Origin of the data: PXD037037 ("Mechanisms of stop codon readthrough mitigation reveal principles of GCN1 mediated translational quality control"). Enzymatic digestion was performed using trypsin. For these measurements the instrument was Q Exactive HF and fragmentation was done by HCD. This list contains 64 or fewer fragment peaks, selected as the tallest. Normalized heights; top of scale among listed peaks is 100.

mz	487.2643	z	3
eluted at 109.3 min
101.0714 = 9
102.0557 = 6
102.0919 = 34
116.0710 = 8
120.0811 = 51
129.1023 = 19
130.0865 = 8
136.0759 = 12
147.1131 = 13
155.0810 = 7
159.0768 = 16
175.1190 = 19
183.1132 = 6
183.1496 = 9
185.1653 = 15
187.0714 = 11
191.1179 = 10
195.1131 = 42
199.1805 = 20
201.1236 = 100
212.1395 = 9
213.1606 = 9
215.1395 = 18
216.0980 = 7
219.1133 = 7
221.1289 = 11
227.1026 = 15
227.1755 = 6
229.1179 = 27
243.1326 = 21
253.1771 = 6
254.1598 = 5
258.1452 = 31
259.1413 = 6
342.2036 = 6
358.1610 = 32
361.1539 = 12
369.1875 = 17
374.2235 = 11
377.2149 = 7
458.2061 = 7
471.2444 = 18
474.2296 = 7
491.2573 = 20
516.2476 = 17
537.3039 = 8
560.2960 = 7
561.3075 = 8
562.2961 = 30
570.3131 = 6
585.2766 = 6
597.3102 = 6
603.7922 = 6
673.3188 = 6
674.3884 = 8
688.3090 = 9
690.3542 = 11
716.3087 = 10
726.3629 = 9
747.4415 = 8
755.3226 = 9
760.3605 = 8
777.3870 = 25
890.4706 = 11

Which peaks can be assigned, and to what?
101.0714,imm Q
102.0557,imm E
175.1190,y1+
201.1236,a2+
229.1179,b2+
259.1413,y2-NH3+
342.2036,ELV internal
358.1610,b3+
377.2149,y3+
471.2444,b4+
474.2296,y4-NH3+
491.2573,y4+
562.2961,y5+
570.3131,b5+
690.3542,y6+
760.3605,y7-NH3+
777.3870,y7+
890.4706,y8+

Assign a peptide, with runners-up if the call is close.
DIELVISQANTTR (0.99)

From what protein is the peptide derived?
Nascent polypeptide-associated complex subunit alpha (icd-2, Q86S66, Caenorhabditis elegans), residues 160 to 172.